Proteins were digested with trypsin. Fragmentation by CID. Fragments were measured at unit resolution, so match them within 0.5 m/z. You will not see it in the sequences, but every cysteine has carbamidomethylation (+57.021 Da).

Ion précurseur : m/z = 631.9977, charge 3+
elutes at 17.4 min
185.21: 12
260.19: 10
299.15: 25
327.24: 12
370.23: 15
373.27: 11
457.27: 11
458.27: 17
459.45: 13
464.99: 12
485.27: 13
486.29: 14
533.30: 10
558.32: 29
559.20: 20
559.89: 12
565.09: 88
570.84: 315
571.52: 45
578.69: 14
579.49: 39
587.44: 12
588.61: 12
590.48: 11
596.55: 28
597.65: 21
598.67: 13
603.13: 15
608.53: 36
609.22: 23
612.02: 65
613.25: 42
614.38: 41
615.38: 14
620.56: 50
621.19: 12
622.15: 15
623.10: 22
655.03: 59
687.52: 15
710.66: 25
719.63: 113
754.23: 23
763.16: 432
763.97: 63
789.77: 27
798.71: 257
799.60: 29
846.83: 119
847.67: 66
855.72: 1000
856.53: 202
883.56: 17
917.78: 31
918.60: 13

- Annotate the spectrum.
  b3 299.15, y5 558.32, y15-17^3 or y15-18^3 565.09, y15^3 570.84, y16^3 608.53, y11^2 655.03, y12^2 719.63, y13^2 763.16, y14^2 798.71, y15-18^2 or y15-17^2 846.83, y15^2 855.72

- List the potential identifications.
    AINASENEHQIEVVGRK, 99%

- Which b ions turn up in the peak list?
  b3.

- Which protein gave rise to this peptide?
  Ketol-acid reductoisomerase (NADP(+)) (ilvC, P37253), residues 303 to 319.

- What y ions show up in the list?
  y5, y11, y12, y13, y14, y15 and y16.

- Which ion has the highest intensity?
  For m/z 855.72, the assignment is y15^2: the last 15 residues (NASENEHQIEVVGRK), charge 2+.